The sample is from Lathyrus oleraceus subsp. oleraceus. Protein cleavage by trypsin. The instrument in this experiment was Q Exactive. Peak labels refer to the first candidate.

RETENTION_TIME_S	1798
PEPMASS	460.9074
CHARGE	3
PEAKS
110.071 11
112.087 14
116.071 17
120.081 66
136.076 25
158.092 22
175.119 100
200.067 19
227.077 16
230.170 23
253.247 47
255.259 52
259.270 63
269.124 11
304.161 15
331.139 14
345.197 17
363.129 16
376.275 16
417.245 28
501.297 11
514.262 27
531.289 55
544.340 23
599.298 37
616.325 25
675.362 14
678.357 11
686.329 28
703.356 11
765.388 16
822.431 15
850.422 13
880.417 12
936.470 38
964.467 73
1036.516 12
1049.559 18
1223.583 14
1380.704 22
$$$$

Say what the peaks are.
175.119	y1
304.161	y2
417.245	y3
531.289	y4
678.357	y5
765.388	y6
880.417	y7
1036.516	y8
345.197	b1
501.297	b2
616.325	b3
703.356	b4
850.422	b5
964.467	b6
158.092	y1-NH3
514.262	y4-NH3
599.298	b3-NH3
686.329	b4-NH3
675.362	a4
822.431	a5
936.470	a6
1380.704	parent
112.087	imm(R-NH3)
120.081	imm(F)
230.170	intact tag

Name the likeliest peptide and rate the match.
#1 (+229.16)-DRDSFNLER - almost certain, 99%